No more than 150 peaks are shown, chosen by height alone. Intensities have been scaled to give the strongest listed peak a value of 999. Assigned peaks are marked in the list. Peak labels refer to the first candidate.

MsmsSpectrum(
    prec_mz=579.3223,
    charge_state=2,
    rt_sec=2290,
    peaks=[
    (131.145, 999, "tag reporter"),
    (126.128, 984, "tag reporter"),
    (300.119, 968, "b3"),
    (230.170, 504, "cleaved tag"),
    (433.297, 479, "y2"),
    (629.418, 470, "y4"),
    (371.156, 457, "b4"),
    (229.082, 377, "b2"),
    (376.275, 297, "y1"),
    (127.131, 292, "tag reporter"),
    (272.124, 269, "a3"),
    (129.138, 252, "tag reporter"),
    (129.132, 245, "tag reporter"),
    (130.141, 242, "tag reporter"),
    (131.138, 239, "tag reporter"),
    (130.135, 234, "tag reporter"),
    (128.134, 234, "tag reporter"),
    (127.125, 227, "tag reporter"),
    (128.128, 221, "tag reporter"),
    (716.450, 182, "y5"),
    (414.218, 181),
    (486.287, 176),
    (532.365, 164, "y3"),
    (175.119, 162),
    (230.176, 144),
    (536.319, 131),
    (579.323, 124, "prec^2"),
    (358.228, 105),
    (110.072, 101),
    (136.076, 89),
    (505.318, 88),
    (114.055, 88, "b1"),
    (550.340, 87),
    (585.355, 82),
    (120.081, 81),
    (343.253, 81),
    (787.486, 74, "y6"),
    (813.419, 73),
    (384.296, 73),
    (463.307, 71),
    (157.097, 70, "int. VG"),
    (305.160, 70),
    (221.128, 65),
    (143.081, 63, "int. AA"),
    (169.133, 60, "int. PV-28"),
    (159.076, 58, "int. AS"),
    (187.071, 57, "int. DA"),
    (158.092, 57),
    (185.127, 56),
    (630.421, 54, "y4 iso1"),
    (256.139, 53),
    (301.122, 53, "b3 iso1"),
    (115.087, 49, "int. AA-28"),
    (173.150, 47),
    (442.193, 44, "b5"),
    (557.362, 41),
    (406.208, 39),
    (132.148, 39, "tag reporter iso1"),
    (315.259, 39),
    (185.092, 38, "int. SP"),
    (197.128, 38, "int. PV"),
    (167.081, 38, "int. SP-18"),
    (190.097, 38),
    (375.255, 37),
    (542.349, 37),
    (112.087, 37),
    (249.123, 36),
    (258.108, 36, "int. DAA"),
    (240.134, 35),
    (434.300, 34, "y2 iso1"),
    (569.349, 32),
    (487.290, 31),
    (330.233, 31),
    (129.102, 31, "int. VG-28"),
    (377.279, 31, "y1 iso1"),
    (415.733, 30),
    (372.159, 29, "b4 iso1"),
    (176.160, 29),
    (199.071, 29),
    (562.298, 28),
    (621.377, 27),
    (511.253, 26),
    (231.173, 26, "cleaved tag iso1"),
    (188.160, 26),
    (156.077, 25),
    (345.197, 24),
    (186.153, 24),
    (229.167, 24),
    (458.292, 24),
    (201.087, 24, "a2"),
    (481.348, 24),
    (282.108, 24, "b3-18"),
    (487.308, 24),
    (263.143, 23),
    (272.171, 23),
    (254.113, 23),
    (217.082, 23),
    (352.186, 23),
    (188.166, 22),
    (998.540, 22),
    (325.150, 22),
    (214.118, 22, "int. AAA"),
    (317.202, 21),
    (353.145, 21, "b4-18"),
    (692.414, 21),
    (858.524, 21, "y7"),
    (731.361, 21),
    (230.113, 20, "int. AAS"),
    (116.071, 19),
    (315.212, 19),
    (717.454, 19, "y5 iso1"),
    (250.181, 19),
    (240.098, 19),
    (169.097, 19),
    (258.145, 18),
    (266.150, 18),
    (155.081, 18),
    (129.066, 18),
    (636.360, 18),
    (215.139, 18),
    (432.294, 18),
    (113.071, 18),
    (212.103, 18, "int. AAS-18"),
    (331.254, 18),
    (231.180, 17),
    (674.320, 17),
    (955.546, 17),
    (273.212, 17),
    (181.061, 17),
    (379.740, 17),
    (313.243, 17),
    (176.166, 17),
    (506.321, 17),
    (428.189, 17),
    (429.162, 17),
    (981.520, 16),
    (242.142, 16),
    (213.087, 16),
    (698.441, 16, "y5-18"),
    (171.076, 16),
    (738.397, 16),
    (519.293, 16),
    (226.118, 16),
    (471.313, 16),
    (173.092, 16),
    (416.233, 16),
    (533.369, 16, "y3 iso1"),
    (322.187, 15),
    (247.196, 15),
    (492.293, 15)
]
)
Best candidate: (ac)-ADAAASPVGK(tmt)
Est. probability: 99%
Modified residues: acetylation on the N-terminus and a TMT 6/10/11-plex tag on K10
Theoretical neutral mass: 1156.6291 Da
Bond coverage: 9 of 9
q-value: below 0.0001
From protein: Lysine-specific demethylase 3B (KDM3B, Q7LBC6)
Organism: Homo sapiens
Observed mass: 1156.630 Da
Order taken from the database: none

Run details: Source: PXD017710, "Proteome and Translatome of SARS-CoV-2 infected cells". The biological material was derived from Homo sapiens. Digestion protease: trypsin. Setup: Q Exactive HF, HCD.